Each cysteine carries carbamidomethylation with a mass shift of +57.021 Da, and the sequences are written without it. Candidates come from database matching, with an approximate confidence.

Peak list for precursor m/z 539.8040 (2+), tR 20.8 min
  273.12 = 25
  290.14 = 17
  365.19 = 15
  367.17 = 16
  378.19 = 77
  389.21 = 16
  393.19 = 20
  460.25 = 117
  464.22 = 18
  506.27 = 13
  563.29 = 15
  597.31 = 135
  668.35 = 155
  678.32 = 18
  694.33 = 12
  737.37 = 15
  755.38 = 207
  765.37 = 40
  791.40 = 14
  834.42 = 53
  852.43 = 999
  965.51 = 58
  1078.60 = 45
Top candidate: LLPSAHAVDR
Conf.: very strong, 99%
Modifications: none
Mass error: +0.3 ppm
Explained intensity: 95%
Backbone bonds with an ion: 8 of 9
Source protein: Phosphotransferase family protein (CCNA_00301, A0A0H3C4Z9)
Protein positions: 78-87
Measured neutral mass: 1077.593 Da
Residues the ladder does not order: D9-R10
Identified fragments: 290.14 [y2]; 389.21 [y3]; 460.25 [y4]; 597.31 [y5]; 668.35 [y6]; 755.38 [y7]; 378.19 [y7(2+)]; 852.43 [y8]; 965.51 [y9]; 273.12 [y2-NH3]; 737.37 [y7-H2O]; 834.42 [y8-H2O]; 1078.60 [precursor]; 367.17 [internal SAHA]; 393.19 [internal PSAH]; 464.22 [internal PSAHA]; 563.29 [internal PSAHAV]

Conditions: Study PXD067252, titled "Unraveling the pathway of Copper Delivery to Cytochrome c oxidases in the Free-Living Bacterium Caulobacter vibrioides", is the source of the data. The sample originates from Caulobacter vibrioides NA1000. Sample details: strain: NA1000; material: whole cells. enzyme=trypsin. Instrument: timsTOF Pro.